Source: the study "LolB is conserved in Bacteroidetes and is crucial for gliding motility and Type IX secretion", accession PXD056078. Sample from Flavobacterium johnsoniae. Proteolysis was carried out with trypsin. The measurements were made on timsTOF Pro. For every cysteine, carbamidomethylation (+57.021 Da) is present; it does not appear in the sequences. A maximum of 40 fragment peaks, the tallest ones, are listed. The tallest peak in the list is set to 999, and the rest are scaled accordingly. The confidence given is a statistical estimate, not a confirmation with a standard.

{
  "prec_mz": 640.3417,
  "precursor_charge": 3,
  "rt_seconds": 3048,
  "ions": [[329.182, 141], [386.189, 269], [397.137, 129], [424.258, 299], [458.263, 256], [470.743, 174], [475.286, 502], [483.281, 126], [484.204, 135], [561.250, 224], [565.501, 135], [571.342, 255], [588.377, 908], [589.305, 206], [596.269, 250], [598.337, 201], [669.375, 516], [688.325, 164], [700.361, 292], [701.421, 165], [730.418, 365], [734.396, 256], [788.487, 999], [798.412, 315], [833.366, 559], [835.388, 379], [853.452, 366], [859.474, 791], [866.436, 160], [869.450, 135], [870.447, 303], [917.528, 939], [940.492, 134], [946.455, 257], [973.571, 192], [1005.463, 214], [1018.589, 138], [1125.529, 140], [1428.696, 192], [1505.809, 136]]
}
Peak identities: 329.182 (internal-LNT), 424.258 (b4), 458.263 (y4-NH3), 475.286 (y4), 571.342 (y5-NH3), 588.377 (y5), 688.325 (internal-PIFENS), 700.361 (b6), 788.487 (y7), 853.452 (y15(2+)), 917.528 (y8), 1018.589 (y9)
Peptide call: VNPIFENSTESILNTIK
How sure: very strong, 99%
PTMs: none | Elemental formula: C85H139N21O29 | Calculated mass: 1918.0048 Da | Precursor error: -0.8 ppm | Explained intensity: 43% | Cleavages seen: 8 of 16 | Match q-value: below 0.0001 | From protein: Kdo domain containing protein (SAMN05444388_105263, A0A1M5P7I4) | Position in protein: 5-21 | Observed mass: 1918.003 Da
Likely interfering peptide: SKEIYLMNAAEAYFLR (3+), giving 598.337 (y4), 669.375 (y5), 798.412 (y6), 869.450 (y7), 940.492 (y8)